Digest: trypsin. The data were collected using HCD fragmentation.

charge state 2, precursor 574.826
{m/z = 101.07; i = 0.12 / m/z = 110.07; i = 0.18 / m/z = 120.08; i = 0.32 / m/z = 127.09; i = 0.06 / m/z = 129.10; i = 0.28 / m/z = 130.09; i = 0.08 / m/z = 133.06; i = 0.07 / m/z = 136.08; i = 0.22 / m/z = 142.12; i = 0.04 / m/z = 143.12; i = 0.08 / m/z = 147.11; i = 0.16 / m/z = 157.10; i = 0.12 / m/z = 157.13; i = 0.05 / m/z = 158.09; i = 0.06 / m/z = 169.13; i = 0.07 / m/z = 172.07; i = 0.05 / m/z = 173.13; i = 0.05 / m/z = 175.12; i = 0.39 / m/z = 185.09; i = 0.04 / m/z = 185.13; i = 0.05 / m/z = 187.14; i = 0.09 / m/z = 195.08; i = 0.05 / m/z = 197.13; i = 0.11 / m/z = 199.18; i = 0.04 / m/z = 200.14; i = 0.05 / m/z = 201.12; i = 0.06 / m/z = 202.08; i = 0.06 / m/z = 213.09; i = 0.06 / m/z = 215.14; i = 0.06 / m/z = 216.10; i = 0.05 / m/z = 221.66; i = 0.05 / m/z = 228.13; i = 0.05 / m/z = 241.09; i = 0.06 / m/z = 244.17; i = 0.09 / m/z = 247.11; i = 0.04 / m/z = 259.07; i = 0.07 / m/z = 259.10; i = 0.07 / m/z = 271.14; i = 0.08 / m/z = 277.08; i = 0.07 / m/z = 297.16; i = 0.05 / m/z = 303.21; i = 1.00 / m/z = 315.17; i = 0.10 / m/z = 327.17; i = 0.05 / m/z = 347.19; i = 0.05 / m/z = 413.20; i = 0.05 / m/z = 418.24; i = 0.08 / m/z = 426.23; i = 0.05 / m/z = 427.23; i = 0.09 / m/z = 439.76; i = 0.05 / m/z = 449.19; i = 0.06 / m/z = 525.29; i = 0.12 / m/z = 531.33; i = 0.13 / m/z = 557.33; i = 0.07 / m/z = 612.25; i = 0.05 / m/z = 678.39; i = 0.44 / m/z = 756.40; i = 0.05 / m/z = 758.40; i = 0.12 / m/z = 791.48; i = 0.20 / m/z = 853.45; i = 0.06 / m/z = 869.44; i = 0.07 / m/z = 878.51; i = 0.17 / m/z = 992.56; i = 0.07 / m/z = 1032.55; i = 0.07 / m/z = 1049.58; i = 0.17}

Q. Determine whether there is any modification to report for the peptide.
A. No, there is none to report.

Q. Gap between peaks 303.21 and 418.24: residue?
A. The difference is 115.03, which corresponds to aspartate (D), residue mass 115.03.

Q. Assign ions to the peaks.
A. y1 +R (175.12); y2 +K (303.21); y3 +D (418.24); y4 +L (531.33); y5 +F (678.39); y6 +L (791.48); y7 +S (878.51); y7 2+ (439.76); y8 +N (992.56); y9 +G (1049.58); y9 2+ (525.29); b2 +VG (157.10); b3 +N (271.14); y1-NH3 (158.09); y9-NH3 (1032.55); a2 (129.10); int GN (172.07); int SL-CO (173.13); int SL (201.12); int NS (202.08); int GNS-H2O (241.09); int GNS (259.10); int NSL-H2O (297.16); int NSL (315.17); imm(F) (120.08)

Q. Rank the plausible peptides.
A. VGNSLFLDKR, 99%